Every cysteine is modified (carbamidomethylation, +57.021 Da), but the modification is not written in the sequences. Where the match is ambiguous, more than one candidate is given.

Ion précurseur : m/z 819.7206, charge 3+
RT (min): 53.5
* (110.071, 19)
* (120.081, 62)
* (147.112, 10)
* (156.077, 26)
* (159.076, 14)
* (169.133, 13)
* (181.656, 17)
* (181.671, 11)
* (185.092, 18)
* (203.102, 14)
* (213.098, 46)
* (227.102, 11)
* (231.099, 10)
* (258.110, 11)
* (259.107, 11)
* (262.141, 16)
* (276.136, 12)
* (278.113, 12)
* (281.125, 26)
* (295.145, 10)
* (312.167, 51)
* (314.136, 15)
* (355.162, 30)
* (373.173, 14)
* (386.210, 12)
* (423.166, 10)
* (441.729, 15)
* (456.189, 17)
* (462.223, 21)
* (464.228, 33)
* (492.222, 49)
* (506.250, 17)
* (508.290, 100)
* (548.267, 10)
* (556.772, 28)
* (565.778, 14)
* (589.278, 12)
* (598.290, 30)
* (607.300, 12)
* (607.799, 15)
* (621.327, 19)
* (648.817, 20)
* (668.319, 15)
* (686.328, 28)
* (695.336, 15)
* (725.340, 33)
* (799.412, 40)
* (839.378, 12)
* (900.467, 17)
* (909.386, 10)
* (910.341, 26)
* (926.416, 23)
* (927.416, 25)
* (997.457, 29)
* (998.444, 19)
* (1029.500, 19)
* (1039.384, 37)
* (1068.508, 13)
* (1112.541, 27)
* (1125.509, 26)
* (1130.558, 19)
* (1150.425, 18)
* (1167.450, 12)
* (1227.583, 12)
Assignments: {"y1": 156.077, "y2": 213.098, "y3": 312.167, "y5": 508.290, "y6": 668.319, "y7": 725.340, "y8": 839.378, "y9": 926.416, "y10": 997.457, "y12": 1125.509, "b2": 227.102, "b3": 355.162, "b4": 492.222, "b5": 589.278, "b5 2+": 295.145, "b6": 686.328, "b7": 799.412, "b8": 900.467, "b9": 1029.500, "b10": 1130.558, "b10 2+": 565.778, "b13 2+": 695.336, "y9-NH3": 909.386, "b8-H2O 2+": 441.729, "b9-H2O 2+": 506.250, "b10-H2O": 1112.541, "b10-H2O 2+": 556.772, "b11-H2O 2+": 607.300, "b11-NH3 2+": 607.799, "a4": 464.228, "internal TG": 159.076, "internal TT-H2O": 185.092, "internal TT": 203.102, "internal TE": 231.099, "internal EQ": 258.110, "imm. H": 110.071, "y9 M+1": 927.416}
Best match: PEQHPPITETTTGAASNGCPVVGH
Assignment confidence: almost certain
Molecular formula: C103H161N31O37S
Share of listed intensity explained: 64%
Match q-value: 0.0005
From protein: Catalase-peroxidase (katG, P9WIE5)
Protein's organism: Mycobacterium tuberculosis
Neutral mass: 2456.140 Da
Specificity: one end was not made by the enzyme
Order not shown by the fragments: P1-E2, P20-V21

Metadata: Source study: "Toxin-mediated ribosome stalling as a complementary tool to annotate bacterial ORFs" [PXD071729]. Taxonomy: Mycobacterium tuberculosis H37Rv. Peptides were generated by digestion with trypsin. Instrument used: Orbitrap Eclipse.